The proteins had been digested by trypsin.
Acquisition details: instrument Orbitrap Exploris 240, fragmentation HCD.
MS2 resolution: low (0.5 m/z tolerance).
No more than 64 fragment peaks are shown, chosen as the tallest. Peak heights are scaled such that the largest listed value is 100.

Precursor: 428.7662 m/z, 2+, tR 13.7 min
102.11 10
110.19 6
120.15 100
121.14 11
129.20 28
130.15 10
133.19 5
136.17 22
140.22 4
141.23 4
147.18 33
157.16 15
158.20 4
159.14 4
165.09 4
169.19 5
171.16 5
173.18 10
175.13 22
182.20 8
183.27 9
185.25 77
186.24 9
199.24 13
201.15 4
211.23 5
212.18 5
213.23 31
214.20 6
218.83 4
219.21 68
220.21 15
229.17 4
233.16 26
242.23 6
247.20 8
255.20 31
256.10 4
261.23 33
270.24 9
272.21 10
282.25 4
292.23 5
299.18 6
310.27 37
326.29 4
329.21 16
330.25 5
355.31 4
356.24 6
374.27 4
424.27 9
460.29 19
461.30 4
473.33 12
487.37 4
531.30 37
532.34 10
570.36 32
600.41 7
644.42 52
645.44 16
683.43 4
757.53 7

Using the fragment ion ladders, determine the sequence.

The neutral mass calculated from the precursor m/z 428.7662 and charge 2+ is 855.518 Da.

With water plus a proton (19.018) as the starting point, the y ladder from the C-terminus reads:
y1 175.13: +156.11 = R
y2 272.21: +97.08 = P
y4 460.29: +188.08 = maybe G + M, or S + T; order not shown
y5 531.30: +71.01 = A
y6 644.42: +113.12 = L/I
y7 757.53: +113.11 = L/I
Step from the last y ion to MH+: 99.00 = V

Reading from the N-terminal end, the b series starts at a proton (1.007):
b2 213.23: +212.22 = maybe D + P, or L/I + V; order not shown
b3 326.29: +113.06 = L/I

From these steps alone: VLLA[gap 188.08]PR. Mass does not tell L from I, so L stands for either.

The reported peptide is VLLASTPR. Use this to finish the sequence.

- ST: calculated 188.080, observed 188.08
The whole peptide comes to 855.518 Da, against 855.518 measured.

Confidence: 0.99
Explained peaks: 175.13 y1, 272.21 y2, 460.29 y4, 531.30 y5, 644.42 y6, 757.53 y7, 213.23 b2, 326.29 b3, 157.16 y1-18, 255.20 y2-17, 355.31 y3-18, 356.24 y3-17, 185.25 a2, 461.30 y4+i, 532.34 y5+i, 645.44 y6+i